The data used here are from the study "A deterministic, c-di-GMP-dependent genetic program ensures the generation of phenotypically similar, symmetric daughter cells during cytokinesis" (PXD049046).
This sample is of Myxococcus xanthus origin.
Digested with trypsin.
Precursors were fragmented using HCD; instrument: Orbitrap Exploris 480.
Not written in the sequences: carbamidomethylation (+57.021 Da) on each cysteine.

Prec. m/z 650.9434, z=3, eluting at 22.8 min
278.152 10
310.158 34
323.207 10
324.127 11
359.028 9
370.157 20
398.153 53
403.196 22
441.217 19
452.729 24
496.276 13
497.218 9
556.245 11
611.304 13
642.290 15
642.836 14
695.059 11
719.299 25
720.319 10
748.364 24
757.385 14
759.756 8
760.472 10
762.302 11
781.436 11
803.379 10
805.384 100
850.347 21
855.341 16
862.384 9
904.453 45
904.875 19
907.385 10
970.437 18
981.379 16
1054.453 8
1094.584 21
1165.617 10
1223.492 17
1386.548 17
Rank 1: AAVDAHYGGQMMYDYMK
ID confidence: 0.99
Mods: none | Chemical formula: C85H123N21O26S3 | Calculated mass: 1949.8110 Da | Mass error: -1.4 ppm | Intensity explained: 28% | Backbone bonds with an ion: 11 of 16 | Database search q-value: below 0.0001 | Order not fixed by the main ion series: D4-A5, G8-Q10, M16-K17
Interpreted peaks:
y2: 278.152
DAH internal: 324.127
y3: 441.217
y4: 556.245
y5: 719.299
y12(2+): 762.302
y6: 850.347
y14(2+): 855.341
y15(2+): 904.875
b10: 970.437
y7: 981.379
y10: 1223.492
y11: 1386.548